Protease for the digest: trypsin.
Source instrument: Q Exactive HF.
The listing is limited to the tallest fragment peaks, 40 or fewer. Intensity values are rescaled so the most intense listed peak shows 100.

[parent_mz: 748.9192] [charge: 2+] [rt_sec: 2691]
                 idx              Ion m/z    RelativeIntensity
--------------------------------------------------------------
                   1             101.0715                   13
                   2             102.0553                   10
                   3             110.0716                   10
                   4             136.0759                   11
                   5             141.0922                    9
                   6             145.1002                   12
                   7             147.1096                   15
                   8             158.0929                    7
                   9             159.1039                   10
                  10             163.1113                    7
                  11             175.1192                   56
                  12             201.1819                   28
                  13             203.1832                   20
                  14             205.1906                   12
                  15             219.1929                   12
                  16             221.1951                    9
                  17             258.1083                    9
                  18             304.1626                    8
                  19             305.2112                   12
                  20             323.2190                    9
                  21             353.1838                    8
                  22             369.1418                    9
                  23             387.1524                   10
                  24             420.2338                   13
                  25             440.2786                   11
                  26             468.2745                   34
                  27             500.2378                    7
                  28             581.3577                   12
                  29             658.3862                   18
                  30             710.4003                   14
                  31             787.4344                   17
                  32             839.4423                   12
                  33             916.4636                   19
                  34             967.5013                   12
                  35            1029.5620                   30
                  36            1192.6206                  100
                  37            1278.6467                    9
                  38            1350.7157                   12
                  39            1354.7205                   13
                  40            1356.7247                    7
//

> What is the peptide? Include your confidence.
[iTRAQ8plex]-YIEEQLLER (99%)

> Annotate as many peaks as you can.
175.1192: y1
304.1626: y2
658.3862: y5
787.4344: y6
916.4636: y7
1029.5620: y8
468.2745: b1
581.3577: b2
710.4003: b3
839.4423: b4
967.5013: b5
158.0929: y1-NH3
440.2786: a1
258.1083: int EQ
369.1418: int EEQ-H2O
387.1524: int EEQ
101.0715: Imm-Q
102.0553: Imm-E
136.0759: Imm-Y
305.2112: whole tag

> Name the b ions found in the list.
b1, b2, b3, b4 and b5.

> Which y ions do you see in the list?
y1, y2, y5, y6, y7 and y8.

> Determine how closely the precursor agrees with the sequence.
That is an error of +3.3 ppm, since the calculated m/z is 748.9167.